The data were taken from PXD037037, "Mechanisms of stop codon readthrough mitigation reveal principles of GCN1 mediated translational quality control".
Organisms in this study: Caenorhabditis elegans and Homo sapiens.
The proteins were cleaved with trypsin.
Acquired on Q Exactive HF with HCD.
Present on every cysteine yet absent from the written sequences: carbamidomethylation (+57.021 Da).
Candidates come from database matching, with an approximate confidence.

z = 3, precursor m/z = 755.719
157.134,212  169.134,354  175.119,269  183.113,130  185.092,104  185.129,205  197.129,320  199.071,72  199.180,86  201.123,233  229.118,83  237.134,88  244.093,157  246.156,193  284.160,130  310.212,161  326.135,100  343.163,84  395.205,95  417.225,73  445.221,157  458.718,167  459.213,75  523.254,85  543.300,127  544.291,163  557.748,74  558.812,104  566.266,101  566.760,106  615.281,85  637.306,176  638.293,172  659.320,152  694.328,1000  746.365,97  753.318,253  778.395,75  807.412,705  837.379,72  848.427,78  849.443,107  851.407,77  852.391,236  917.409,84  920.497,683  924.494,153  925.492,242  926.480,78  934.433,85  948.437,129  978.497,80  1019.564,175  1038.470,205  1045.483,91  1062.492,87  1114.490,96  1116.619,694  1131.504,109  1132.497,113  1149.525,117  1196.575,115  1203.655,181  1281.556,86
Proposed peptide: QPHVVDSNGQSPVLIGNQGYR
Probability: 99%
Modifications: none
Elemental formula: C97H153N31O32
Calculated mass: 2264.1298 Da
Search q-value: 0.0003
Taxon: Caenorhabditis elegans
Precursor neutral mass: 2264.135 Da
Ion assignments: 175.12 = y1 | 395.21 = y3 | 637.31 = y5 | 694.33 = y6 | 807.41 = y7 | 920.50 = y8 | 1019.56 = y9 | 1116.62 = y10 | 558.81 = y10^2+ | 1203.66 = y11 | 934.43 = b9 | 1062.49 = b10 | 1149.53 = b11 | 445.22 = b4-NH3 | 543.30 = b5-H2O | 544.29 = b5-NH3 | 659.32 = b6-NH3 | 917.41 = b9-NH3 | 458.72 = b9-H2O^2+ | 459.21 = b9-NH3^2+ | 1132.50 = b11-NH3 | 566.27 = b11-H2O^2+ | 566.76 = b11-NH3^2+ | 615.28 = b12-NH3^2+ | 169.13 = internal PV-CO | 185.09 = internal SP | 197.13 = internal PV | 237.13 = internal HV | 284.16 = internal SPV | 310.21 = internal PVL